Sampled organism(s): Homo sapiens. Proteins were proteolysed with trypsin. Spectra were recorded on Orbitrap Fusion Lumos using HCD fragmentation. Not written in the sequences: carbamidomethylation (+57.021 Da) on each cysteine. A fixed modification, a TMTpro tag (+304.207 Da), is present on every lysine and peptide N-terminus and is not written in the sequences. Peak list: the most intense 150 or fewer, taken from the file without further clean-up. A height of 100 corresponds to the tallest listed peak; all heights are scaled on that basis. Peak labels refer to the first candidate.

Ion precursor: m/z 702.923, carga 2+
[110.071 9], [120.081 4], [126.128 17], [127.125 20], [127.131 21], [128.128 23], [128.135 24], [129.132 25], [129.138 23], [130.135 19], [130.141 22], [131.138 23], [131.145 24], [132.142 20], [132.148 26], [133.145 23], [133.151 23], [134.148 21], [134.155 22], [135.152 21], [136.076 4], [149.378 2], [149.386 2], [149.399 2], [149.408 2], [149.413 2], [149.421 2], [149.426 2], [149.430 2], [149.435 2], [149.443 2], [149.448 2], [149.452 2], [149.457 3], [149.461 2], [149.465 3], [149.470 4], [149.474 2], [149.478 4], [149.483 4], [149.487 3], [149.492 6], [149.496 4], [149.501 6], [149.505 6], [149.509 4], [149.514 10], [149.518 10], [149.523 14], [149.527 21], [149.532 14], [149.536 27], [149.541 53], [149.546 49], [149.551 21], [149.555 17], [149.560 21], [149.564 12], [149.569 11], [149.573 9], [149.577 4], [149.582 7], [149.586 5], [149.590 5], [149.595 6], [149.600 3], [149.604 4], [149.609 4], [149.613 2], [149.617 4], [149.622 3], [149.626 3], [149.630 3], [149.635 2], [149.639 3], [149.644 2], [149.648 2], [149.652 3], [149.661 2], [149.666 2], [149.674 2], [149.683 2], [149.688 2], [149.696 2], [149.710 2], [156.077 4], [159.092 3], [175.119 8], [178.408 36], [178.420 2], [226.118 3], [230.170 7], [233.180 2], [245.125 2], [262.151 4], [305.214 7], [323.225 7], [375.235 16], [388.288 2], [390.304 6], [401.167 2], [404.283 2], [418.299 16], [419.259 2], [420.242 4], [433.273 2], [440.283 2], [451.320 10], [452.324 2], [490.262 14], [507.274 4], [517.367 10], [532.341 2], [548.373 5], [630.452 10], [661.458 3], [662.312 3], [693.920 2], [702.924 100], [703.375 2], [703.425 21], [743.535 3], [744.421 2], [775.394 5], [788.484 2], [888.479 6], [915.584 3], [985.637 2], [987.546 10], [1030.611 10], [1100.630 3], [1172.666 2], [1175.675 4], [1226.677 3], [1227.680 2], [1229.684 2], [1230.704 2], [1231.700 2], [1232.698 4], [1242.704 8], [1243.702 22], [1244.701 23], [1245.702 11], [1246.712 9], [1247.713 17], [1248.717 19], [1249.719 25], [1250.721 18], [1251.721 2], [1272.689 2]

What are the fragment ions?
175.12 y1 +R
262.15 y2 +S
375.24 y3 +L
490.26 y4 +D
662.31 y6 +GD
775.39 y7 +L
888.48 y8 +I
987.55 y9 +V
418.30 b1 +L
517.37 b2 +V
630.45 b3 +I
743.54 b4 +L
915.58 b6 +GD
1030.61 b7 +D
245.13 y2-NH3
390.30 a1
693.92 prec-H2O^2
702.92 prec^2
305.21 cleaved tag
126.13 tag reporter
127.13 tag reporter
127.13 tag reporter
128.13 tag reporter
128.14 tag reporter
129.13 tag reporter
129.14 tag reporter
130.14 tag reporter
130.14 tag reporter
131.14 tag reporter
131.15 tag reporter
132.14 tag reporter
132.15 tag reporter
133.15 tag reporter
133.15 tag reporter
134.15 tag reporter
134.16 tag reporter
135.15 tag reporter
703.43 prec^2 M+1

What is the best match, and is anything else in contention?
LVILGDDLSR
Probability: 0.99